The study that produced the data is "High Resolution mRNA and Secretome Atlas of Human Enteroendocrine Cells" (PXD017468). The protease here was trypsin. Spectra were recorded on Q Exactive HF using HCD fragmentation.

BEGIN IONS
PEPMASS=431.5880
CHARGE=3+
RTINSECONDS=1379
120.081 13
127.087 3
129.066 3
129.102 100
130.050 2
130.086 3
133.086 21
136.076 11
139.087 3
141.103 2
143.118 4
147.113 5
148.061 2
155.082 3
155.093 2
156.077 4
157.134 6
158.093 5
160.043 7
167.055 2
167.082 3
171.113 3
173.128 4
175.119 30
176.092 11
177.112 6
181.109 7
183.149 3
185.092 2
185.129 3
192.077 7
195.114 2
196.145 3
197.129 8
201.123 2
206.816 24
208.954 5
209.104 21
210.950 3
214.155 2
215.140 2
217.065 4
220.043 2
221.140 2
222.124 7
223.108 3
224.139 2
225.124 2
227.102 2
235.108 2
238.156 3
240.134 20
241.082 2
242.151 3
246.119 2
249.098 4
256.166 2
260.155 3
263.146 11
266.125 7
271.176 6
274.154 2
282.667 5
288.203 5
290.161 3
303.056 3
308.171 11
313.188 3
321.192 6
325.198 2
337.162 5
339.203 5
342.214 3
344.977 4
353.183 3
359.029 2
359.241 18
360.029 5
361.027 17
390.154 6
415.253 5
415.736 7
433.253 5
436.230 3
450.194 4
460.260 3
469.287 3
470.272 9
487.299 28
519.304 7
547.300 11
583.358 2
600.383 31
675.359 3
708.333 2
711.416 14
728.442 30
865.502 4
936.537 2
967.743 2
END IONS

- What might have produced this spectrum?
  EKVAHQLQALR (firm)

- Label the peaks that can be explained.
    158.093 y1-NH3
  175.119 y1
  240.134 b2-H2O
  271.176 y2-NH3
  274.154 b5-H2O++
  288.203 y2
  308.171 VAH internal
  313.188 LQA internal
  337.162 AHQ internal
  339.203 b3-H2O
  342.214 y3-NH3
  359.241 y3
  433.253 y7++
  436.230 VAHQ internal
  460.260 y8-NH3++
  469.287 y4-H2O
  470.272 y4-NH3
  487.299 y4
  547.300 b5-H2O
  583.358 y5-NH3
  600.383 y5
  675.359 b6-H2O
  711.416 y6-NH3
  728.442 y6
  865.502 y7
  936.537 y8

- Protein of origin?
  Chromogranin-A (CHGA, P10645), residues 445 to 455.

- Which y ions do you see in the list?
  y1, y2, y3, y4, y5, y6, y7 and y8.

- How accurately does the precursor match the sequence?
  The computed m/z is 431.5860; the error is therefore +4.7 ppm.